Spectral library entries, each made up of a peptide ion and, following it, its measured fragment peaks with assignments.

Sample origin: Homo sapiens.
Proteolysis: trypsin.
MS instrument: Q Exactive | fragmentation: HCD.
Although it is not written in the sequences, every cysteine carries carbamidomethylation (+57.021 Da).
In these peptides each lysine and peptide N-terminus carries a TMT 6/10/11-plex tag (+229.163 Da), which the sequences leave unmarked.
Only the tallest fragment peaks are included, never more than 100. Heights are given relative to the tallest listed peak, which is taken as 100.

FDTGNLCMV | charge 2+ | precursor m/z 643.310
120.081	9	imm. F
133.043	18	imm. C(cam)
136.076	3	?
155.118	2	?
159.092	2	?
172.072	3	internal GN
173.150	3	?
175.119	5	?
183.113	4	?
199.054	1	?
201.124	3	?
216.081	13	?
229.166	2	?
230.170	27	whole tag
240.135	2	?
244.130	2	?
248.181	10	?
249.127	9	y2
264.084	7	internal CM-CO
274.122	2	internal LC
280.129	3	?
283.163	1	?
288.156	4	?
288.204	4	?
292.079	3	internal CM
293.185	4	?
301.207	3	?
302.668	1	?
316.666	4	?
337.151	3	?
342.251	3	?
349.244	4	a1
373.687	2	?
376.276	8	?
377.239	12	b1
407.719	3	?
414.292	2	?
420.281	1	?
439.234	2	?
489.362	1	?
490.322	1	?
491.267	1	?
492.266	29	b2
496.741	1	?
505.320	2	?
513.360	2	?
529.316	2	?
565.319	3	a3
575.303	3	b3-H2O
577.356	4	?
586.338	1	?
593.314	17	b3
606.311	2	?
622.340	2	a4
630.381	2	?
632.326	1	b4-H2O
648.393	6	?
650.336	25	b4
667.360	4	?
719.354	4	?
736.384	24	a5
746.368	4	b5-H2O
747.352	1	b5-NH3
763.378	4	?
764.379	100	b5
849.468	16	a6
876.473	1	?
877.463	24	b6
894.485	2	?
929.465	1	?
946.484	19	?
992.467	2	?
1009.499	6	a7
1037.495	8	b7
ID confidence: 99%